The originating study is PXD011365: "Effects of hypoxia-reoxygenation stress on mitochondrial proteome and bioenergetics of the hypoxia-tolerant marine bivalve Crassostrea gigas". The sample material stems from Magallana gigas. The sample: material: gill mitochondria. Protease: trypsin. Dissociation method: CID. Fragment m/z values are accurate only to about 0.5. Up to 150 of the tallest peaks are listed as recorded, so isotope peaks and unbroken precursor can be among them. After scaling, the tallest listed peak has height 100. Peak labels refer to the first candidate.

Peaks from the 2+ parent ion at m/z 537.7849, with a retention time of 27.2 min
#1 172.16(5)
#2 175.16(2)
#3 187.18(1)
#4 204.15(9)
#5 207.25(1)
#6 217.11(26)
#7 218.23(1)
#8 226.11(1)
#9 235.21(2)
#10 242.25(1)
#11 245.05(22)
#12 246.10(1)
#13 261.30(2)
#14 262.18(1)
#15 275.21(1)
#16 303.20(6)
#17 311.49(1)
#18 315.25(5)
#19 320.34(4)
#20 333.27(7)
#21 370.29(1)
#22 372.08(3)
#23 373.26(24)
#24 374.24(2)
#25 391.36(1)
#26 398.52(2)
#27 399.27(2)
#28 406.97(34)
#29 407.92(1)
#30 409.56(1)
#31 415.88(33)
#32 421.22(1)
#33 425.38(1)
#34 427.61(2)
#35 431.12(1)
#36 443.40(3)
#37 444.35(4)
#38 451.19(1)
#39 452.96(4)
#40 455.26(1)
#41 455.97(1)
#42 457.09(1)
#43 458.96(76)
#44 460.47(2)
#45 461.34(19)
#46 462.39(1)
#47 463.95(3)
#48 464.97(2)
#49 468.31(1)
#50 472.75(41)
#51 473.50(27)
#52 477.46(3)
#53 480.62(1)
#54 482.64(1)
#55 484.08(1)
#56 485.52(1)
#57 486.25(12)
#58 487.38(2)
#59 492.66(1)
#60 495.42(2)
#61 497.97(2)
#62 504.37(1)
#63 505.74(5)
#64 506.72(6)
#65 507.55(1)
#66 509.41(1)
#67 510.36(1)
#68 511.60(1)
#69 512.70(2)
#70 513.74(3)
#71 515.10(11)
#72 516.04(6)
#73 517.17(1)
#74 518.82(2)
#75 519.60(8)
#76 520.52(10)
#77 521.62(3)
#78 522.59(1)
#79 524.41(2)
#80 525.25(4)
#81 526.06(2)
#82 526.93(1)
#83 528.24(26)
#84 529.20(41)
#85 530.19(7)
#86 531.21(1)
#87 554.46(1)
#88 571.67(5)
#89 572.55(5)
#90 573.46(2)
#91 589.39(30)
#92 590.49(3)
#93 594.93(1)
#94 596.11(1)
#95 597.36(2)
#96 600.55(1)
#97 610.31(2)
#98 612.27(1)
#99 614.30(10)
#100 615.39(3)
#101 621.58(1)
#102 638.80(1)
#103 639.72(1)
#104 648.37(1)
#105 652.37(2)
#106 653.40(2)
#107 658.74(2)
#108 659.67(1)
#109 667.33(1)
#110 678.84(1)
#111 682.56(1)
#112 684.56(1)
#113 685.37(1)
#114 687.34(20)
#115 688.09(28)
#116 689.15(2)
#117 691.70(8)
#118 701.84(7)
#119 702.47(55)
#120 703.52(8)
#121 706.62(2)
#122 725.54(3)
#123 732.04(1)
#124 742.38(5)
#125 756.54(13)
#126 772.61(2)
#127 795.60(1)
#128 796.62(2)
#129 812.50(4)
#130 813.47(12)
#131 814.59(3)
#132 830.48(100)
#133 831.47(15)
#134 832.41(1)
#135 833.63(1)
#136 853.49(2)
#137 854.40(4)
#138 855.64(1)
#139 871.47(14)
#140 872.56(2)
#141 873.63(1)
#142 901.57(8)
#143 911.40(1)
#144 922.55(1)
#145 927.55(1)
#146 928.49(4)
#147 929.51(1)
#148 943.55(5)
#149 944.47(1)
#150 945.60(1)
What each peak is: 204.15 = y2 +GK, 333.27 = y3 +E, 461.34 = y4 +Q, 589.39 = y5 +Q, 702.47 = y6 +L, 830.48 = y7 +Q, 415.88 = y7^2, 943.55 = y8 +I, 472.75 = y8^2, 245.05 = b2 +MI, 373.26 = b3 +Q, 486.25 = b4 +L, 614.30 = b5 +Q, 742.38 = b6 +Q, 871.47 = b7 +E, 928.49 = b8 +G, 315.25 = y3-H2O, 812.50 = y7-H2O, 813.47 = y7-NH3, 406.97 = y7-H2O^2, 725.54 = b6-NH3, 854.40 = b7-NH3, 217.11 = a2, 529.20 = prec-H2O^2, 374.24 = b3 iso1, 462.39 = y4 iso1, 487.38 = b4 iso1, 590.49 = y5 iso1, 615.39 = b5 iso1, 703.52 = y6 iso1, 814.59 = y7-NH3 iso1, 831.47 = y7 iso1, 872.56 = b7 iso1, 929.51 = b8 iso1, 944.47 = y8 iso1
Proposed peptide: MIQLQQEGK (0.99)
Monoisotopic mass: 1073.5539 Da
Mass error: +1.2 ppm
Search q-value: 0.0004
Neutral mass: 1073.555 Da
Order taken from the database: none